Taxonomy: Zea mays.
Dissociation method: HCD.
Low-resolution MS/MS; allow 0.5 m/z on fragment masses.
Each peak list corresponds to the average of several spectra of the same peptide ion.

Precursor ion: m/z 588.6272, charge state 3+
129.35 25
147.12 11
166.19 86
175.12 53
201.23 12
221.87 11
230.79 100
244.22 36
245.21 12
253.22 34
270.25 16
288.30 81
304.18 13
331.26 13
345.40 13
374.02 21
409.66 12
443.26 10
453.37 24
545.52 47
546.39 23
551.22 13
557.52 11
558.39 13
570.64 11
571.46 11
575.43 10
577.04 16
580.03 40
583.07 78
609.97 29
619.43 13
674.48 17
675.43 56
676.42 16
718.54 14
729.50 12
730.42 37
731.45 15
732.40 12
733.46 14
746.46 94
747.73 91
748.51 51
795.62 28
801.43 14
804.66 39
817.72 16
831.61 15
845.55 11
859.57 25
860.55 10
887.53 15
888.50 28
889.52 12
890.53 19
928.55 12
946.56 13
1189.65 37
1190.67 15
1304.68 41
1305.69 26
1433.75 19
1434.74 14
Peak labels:
175.12: y1+ +R
331.26: y2+ +R
166.19: y2++
230.79: y3++ +E
575.43: y4+ +D
288.30: y4++
409.66: y7++ +AGD
453.37: y8++ +S
545.52: y10++ +AI
609.97: y11++ +E
674.48: y12++ +E
747.73: y13++ +F
551.22: y14+++ +R
270.25: b2+ +IR
675.43: b5+ +FEE
746.46: b6+ +A
374.02: b6++
859.57: b7+ +I
946.56: b8+ +S
1189.65: b11+ +AGD
1304.68: b12+ +D
1433.75: b13+ +E
795.62: b14++ +R
443.26: y3-NH3+
558.39: y4-NH3+
730.42: y6-NH3+
801.43: y7-NH3+
888.50: y8-NH3+
253.22: b2-NH3+
928.55: b8-H2O+
729.50: b6-NH3+ or y6-H2O+
583.07: prec-H2O+++
676.42: b5+ isotope
731.45: y6-NH3+ isotope
860.55: b7+ isotope
889.52: y8-NH3+ isotope
1190.67: b11+ isotope
1305.69: b12+ isotope
1434.74: b13+ isotope
Top candidate: IRFEEAISAGDDERR (very high, 99%)
Mods: none; Molecular formula: C73H118N24O27; Calculated monoisotopic mass: 1762.8598 Da